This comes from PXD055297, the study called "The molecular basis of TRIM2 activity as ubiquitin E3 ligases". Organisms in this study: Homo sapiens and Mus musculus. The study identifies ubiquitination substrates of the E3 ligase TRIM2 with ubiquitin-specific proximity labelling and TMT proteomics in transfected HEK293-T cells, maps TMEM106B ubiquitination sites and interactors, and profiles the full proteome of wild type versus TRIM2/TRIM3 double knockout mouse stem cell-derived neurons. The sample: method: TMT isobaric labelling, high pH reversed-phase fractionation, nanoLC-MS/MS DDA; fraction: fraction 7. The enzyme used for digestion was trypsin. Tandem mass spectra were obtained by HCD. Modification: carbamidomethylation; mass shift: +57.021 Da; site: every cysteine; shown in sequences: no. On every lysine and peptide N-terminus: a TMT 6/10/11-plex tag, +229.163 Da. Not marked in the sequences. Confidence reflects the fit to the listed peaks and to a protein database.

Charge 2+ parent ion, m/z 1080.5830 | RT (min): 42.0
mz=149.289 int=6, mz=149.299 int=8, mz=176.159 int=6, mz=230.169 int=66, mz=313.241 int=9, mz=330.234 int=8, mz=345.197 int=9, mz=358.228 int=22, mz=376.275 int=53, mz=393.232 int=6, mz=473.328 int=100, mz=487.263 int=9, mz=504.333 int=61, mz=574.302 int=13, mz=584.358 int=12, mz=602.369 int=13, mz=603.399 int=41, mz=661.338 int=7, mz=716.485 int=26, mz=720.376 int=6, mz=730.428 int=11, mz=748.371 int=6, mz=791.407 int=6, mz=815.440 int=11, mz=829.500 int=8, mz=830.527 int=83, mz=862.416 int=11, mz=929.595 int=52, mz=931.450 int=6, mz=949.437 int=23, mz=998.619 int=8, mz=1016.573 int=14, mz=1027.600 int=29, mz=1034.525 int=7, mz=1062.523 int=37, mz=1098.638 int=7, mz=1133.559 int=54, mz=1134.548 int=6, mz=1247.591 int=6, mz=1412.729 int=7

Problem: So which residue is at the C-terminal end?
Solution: K = lysine.

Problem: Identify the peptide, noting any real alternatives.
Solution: QESSSGGSLAPTVQEPK - 99%

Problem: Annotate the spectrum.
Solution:
- 230.169: whole tag
- 330.234: a1
- 358.228: b1
- 376.275: y1
- 473.328: y2
- 487.263: b2
- 574.302: b3
- 584.358: y3-18
- 602.369: y3
- 661.338: b4
- 720.376: a5
- 730.428: y4
- 748.371: b5
- 829.500: y5
- 862.416: b7
- 949.437: b8
- 1027.600: y7
- 1034.525: a9
- 1062.523: b9
- 1098.638: y8
- 1133.559: b10
- 1412.729: b13-18

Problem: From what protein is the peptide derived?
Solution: Protein disulfide-isomerase TMX3 (Tmx3, Q8BXZ1, Mus musculus), residues 432 to 448.

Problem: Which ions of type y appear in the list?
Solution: y1, y2, y3, y4, y5, y7 and y8.

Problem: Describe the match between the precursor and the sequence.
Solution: Calculation gives m/z 1080.5811, hence an error of +1.8 ppm.

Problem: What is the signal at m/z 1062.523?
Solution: m/z 1062.523 is due to b9, that is, the first 9 residues (QESSSGGSL), charge 1+.